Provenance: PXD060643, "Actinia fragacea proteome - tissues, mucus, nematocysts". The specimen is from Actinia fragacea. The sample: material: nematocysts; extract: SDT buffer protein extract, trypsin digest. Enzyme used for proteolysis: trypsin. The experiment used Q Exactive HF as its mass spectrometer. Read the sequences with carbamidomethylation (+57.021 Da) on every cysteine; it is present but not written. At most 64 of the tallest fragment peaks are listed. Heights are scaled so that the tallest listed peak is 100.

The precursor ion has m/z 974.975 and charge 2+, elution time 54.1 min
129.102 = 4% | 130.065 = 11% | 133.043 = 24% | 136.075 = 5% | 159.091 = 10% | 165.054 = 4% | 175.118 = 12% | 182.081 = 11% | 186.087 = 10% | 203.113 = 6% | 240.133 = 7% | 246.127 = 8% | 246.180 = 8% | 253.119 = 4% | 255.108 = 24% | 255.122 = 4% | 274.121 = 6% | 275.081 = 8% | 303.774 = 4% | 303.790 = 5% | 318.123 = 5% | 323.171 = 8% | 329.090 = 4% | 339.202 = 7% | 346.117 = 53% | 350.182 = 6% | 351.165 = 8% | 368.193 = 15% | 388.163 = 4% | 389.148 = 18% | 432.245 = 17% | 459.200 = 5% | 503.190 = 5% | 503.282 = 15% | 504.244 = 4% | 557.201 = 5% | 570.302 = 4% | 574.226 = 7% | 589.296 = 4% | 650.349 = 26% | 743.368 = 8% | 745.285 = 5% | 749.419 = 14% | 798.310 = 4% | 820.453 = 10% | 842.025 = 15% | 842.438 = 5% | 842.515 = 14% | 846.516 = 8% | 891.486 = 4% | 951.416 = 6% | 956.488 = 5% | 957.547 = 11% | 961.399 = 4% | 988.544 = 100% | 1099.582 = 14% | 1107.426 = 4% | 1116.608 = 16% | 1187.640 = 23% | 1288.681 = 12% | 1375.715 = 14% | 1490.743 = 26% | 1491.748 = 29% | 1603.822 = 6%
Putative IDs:
- ANCIDSTAQPAAVFAGEVK [0.99]
Elemental formula: C83H133N23O29S
Calculated mass: 1947.9360 Da
Backbone bonds with an ion: 15 of 18
Observed mass: 1947.935 Da
Order taken from the database: A1-N2, G16-E17, V18-K19
Annotated peaks: {"246.180": "y2", "432.245": "y4", "503.282": "y5", "650.349": "y6", "749.419": "y7", "820.453": "y8", "891.486": "y9", "988.544": "y10", "1116.608": "y11", "1187.640": "y12", "1288.681": "y13", "1375.715": "y14", "1490.743": "y15", "1603.822": "y16", "186.087": "b2", "346.117": "b3", "459.200": "b4", "574.226": "b5", "961.399": "b9", "129.102": "y1-H2O", "1099.582": "y11-NH3", "329.090": "b3-NH3", "557.201": "b5-NH3", "745.285": "b7-NH3", "318.123": "a3", "240.133": "PAA internal", "246.127": "CI-CO internal", "274.121": "CI internal", "275.081": "NC internal", "339.202": "PAAV internal", "368.193": "AQPA internal", "388.163": "NCI internal", "389.148": "CID internal", "503.190": "NCID internal", "133.043": "imm. C(cam)", "1491.748": "y15 isotope"}